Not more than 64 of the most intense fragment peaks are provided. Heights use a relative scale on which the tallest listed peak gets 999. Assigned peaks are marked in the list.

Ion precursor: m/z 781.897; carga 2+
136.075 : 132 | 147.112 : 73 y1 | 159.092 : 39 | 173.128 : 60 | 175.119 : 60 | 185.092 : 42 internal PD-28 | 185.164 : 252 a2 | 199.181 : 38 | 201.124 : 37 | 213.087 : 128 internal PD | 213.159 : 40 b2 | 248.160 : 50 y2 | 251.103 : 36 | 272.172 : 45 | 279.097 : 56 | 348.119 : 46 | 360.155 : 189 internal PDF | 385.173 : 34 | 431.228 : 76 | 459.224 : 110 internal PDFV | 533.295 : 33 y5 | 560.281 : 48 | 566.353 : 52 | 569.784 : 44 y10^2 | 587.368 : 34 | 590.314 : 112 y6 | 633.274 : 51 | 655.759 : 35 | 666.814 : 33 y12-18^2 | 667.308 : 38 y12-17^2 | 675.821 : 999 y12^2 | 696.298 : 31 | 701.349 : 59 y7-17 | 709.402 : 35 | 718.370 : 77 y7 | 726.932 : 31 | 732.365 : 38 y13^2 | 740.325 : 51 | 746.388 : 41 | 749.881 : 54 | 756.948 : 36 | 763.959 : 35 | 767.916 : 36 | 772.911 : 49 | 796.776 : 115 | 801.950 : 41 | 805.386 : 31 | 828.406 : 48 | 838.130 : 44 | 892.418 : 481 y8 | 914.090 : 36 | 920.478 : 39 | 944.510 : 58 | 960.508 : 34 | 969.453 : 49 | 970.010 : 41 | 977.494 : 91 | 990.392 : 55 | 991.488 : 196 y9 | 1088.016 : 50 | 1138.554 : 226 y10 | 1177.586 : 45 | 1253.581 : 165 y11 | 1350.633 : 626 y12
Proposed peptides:
#1 VIPDFVC[+71.0371]QGGDITK, 0.90
Molecular formula: C69H111N17O22S; Monoisotopic mass: 1561.7810 Da; Source protein: E3 SUMO-protein ligase RanBP2 (RANBP2, P49792); Protein positions: 3116-3129; Precursor neutral mass: 1561.779 Da

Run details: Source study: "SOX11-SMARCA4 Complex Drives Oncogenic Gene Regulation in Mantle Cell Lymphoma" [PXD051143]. In terms of species, the sample is from Homo sapiens. Proteins were proteolysed with trypsin. Instrument: Orbitrap Fusion Lumos (fragmentation by HCD).